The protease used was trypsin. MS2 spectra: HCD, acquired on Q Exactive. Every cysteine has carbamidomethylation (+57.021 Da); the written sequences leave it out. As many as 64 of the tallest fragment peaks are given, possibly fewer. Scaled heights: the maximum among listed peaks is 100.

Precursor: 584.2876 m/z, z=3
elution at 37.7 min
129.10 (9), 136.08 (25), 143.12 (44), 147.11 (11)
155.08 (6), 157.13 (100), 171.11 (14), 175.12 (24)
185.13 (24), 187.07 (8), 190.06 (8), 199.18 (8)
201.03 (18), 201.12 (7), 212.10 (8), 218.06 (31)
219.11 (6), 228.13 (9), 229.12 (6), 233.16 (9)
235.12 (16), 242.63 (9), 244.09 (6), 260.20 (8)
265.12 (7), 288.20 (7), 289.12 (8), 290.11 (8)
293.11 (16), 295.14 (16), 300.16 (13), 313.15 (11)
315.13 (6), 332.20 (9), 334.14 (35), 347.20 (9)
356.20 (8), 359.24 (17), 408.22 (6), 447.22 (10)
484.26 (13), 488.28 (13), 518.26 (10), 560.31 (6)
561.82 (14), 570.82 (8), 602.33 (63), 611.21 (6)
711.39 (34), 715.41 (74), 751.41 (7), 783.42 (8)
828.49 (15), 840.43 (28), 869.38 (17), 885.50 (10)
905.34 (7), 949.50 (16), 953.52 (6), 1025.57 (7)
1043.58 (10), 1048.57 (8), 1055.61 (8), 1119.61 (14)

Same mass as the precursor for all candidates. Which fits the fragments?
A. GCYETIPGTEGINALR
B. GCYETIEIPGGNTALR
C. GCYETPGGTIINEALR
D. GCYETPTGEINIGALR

Chosen: C (GCYETPGGTIINEALR). Ion matches (b and y): 6 for A, 6 for B, 11 for C and 8 for D.

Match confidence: 0.99
Interpreted peaks: 136.08 [imm(Y)]; 175.12 [y1]; 190.06 [a2]; 212.10 [int PGG]; 218.06 [b2]; 288.20 [y2]; 313.15 [int TPGG]; 315.13 [int NEA]; 359.24 [y3]; 488.28 [y4]; 561.82 [y11-H2O++]; 570.82 [y11++]; 602.33 [y5]; 611.21 [b5]; 715.41 [y6]; 828.49 [y7]; 905.34 [b9-H2O]; 1025.57 [y10-H2O]; 1043.58 [y10]
Apparently also in the isolation window: GLINDPHLDGSFDIEGGLHTAR/4 at m/z 584.29, with 171.11 [b2]; 347.20 [y3]; 484.26 [y4]; 711.39 [y7]; 840.43 [y8]; 953.52 [y9]